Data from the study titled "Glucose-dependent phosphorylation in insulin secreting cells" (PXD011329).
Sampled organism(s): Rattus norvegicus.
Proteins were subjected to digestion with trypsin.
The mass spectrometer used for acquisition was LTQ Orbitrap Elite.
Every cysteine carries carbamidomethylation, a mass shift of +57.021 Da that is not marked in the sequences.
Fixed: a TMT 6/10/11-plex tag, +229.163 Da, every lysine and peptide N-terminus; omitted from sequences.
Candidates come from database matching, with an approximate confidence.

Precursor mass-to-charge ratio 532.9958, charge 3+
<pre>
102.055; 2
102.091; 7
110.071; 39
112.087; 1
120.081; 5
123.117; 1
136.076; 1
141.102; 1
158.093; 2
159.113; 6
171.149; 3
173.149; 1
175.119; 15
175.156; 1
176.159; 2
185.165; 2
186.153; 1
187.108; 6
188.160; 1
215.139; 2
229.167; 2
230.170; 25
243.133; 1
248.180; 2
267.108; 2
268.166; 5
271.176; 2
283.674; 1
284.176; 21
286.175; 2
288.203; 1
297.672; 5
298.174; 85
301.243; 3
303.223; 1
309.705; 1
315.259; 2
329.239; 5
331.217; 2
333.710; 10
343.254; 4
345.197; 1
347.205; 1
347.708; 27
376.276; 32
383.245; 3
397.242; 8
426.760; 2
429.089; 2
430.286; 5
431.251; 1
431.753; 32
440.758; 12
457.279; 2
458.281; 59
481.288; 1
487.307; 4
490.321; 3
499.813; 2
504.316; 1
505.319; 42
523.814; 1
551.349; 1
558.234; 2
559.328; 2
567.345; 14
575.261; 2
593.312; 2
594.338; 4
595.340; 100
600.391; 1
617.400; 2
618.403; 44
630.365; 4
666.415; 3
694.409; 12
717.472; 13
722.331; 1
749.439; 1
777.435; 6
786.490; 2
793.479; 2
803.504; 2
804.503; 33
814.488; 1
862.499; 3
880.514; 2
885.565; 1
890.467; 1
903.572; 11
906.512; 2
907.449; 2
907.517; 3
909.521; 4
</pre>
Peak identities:
595.340: b3+
298.174: b3++
458.281: b2+
618.403: y3+
505.319: y2+
110.071: H immonium
804.503: y5+
376.276: y1+
431.753: b6-H2O++
347.708: b4++
230.170: whole tag
567.345: a3+
717.472: y4+
694.409: b4+
440.758: b6++
903.572: y6+
397.242: b5++
159.113: VS-CO internal
187.108: VS internal
329.239: b1+
430.286: a2+
268.166: VVS-H2O internal
487.307: y2-H2O+
666.415: a4+
301.243: a1+
862.499: b6-H2O+
786.490: y5-H2O+
793.479: b5+
215.139: LE-CO internal
286.175: VVS internal
102.055: E immonium
880.514: b6+
267.108: EH internal
885.565: y6-H2O+
481.288: b7-H2O++
600.391: y3-H2O+
243.133: LE internal
309.705: y3++
Candidate: VEHVVSVLEK
Match confidence: 99%
Modifications: only the fixed ones | Precursor error: +0.2 ppm | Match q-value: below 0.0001